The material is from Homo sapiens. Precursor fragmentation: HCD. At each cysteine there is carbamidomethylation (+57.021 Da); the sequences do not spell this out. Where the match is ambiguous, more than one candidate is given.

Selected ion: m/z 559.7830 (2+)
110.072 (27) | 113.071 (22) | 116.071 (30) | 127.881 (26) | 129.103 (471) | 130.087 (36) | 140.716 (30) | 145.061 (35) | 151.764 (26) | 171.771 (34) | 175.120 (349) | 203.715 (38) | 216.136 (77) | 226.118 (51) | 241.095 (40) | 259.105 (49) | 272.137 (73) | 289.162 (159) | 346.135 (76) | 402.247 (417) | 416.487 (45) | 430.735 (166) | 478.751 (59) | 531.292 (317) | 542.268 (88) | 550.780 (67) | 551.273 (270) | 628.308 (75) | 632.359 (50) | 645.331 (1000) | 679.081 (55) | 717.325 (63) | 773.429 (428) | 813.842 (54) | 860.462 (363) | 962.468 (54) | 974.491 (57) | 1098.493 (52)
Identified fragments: 175.120 -> y1 +R, 289.162 -> y2 +N, 402.247 -> y3 +L, 531.292 -> y4 +E, 645.331 -> y5 +N, 773.429 -> y6 +K, 860.462 -> y7 +S, 430.735 -> y7++, 974.491 -> y8 +N, 145.061 -> b2 +SG, 259.105 -> b3 +N, 346.135 -> b4 +S, 717.325 -> b7 +KNE, 272.137 -> y2-NH3, 628.308 -> y5-NH3, 478.751 -> y8-H2O++, 241.095 -> b3-H2O, 550.780 -> prec-H2O++, 551.273 -> prec-NH3++, 216.136 -> internal SK
Top candidate: SGNSKNELNR
Match confidence: 0.99
PTMs: none | Formula: C43H75N17O18 | Calculated monoisotopic mass: 1117.5476 Da | Explained intensity: 78% | Source protein: Cadherin-6 (CDH6, P55285) | Species: Homo sapiens | Residues whose order the peaks leave open: S1-G2